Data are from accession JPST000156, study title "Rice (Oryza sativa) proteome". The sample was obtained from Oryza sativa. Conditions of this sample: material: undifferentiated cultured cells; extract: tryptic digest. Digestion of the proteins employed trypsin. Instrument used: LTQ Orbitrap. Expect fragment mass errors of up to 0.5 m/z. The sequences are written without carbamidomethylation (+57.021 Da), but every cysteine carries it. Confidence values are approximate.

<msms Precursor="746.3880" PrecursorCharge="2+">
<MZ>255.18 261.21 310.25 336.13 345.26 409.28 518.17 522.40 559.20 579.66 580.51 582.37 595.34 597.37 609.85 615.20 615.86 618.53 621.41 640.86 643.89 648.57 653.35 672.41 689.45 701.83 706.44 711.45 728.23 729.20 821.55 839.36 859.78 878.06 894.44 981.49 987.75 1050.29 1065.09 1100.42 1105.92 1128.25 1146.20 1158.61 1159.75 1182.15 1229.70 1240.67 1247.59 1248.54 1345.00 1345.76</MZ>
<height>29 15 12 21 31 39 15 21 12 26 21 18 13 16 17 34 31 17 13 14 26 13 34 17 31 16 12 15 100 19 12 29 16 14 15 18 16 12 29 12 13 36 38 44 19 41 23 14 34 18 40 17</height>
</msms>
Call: [+42.0106]-AAAIAAAADDSIVYK (confidence 0.99)
Modified residues: acetylation on the N-terminus | Chemical formula: C66H106N16O23 | Precursor error: -0.2 ppm | Precursor neutral mass: 1490.761 Da | Order taken from the database: A1-A6, D9-S11, Y14-K15
Interpreted peaks: 310.25 -> y2, 409.28 -> y3, 522.40 -> y4, 582.37 -> b7, 609.85 -> y12-H2O^2+, 653.35 -> b8, 706.44 -> y6-H2O, 839.36 -> y7, 981.49 -> y9